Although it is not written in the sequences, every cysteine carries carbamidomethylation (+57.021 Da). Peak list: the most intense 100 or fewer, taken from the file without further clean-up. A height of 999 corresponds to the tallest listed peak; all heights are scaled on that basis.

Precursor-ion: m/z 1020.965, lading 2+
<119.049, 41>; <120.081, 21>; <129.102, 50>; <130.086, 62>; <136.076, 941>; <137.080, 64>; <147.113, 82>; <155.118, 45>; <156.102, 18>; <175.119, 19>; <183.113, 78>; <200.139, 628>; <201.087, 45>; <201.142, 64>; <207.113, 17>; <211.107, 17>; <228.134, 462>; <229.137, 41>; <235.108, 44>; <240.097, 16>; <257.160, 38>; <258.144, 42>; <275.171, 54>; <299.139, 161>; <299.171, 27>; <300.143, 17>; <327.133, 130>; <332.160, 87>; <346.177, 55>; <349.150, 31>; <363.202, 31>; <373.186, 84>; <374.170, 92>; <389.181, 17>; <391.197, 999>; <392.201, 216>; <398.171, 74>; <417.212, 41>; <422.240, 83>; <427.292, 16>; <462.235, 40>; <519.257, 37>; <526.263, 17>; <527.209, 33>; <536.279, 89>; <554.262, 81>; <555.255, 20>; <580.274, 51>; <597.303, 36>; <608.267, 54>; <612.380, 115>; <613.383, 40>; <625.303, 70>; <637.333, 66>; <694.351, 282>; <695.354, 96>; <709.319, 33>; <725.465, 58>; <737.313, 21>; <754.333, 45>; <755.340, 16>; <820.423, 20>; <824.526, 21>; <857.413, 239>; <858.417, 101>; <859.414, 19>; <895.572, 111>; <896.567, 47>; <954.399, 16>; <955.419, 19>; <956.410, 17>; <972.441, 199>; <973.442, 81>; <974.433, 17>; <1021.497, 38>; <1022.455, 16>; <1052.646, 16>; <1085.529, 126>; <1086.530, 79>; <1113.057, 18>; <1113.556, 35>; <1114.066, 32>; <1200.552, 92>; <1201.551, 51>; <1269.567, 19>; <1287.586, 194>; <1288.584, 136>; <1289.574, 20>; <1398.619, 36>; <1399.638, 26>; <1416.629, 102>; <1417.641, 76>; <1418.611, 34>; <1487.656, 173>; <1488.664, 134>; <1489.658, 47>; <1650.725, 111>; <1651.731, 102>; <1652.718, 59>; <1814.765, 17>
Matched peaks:
m/z 147.113: y1
m/z 275.171: y2
m/z 422.240: y3
m/z 536.279: y4
m/z 637.333: y5
m/z 694.351: y6
m/z 857.413: y7
m/z 972.441: y8
m/z 1085.529: y9
m/z 1200.552: y10
m/z 1287.586: y11
m/z 1416.629: y12
m/z 1487.656: y13
m/z 1650.725: y14
m/z 228.134: b2
m/z 391.197: b3
m/z 554.262: b4
m/z 625.303: b5
m/z 754.333: b6
m/z 129.102: y1-H2O
m/z 130.086: y1-NH3
m/z 257.160: y2-H2O
m/z 258.144: y2-NH3
m/z 519.257: y4-NH3
m/z 955.419: y8-NH3
m/z 1269.567: y11-H2O
m/z 1398.619: y12-H2O
m/z 211.107: b2-NH3
m/z 373.186: b3-H2O
m/z 374.170: b3-NH3
m/z 608.267: b5-NH3
m/z 737.313: b6-NH3
m/z 200.139: a2
m/z 363.202: a3
m/z 526.263: a4
m/z 597.303: a5
m/z 201.087: int AE
m/z 207.113: int YA-CO
m/z 235.108: int YA
m/z 299.139: int YY-CO
m/z 327.133: int YY
m/z 398.171: int YYA
m/z 120.081: immonium F
m/z 136.076: immonium Y
m/z 137.080: immonium Y 13C
m/z 201.142: a2 13C
m/z 229.137: b2 13C
m/z 300.143: int YY-CO 13C
m/z 392.201: b3 13C
m/z 695.354: y6 13C
m/z 755.340: b6 13C
m/z 858.417: y7 13C
m/z 859.414: y7 13C2
m/z 973.442: y8 13C
m/z 1086.530: y9 13C
m/z 1201.551: y10 13C
m/z 1288.584: y11 13C
m/z 1417.641: y12 13C
m/z 1488.664: y13 13C
m/z 1489.658: y13 13C2
m/z 1651.731: y14 13C
Possible identities:
#1 NLYYAESDLDYGTNFQK [99%]
Modifications: none; Elemental formula: C92H129N21O32; Explained intensity: 84%; Source protein: Ephrin type-A receptor 2 (EPHA2, P29317); Location: 120-136

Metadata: The sample originates from Homo sapiens. Recorded for this sample: extract: multidrug inhibitor bead kinase enrichment; method: 2 m monolithic silica-C18 column, Q Exactive. The fragmentation method was HCD.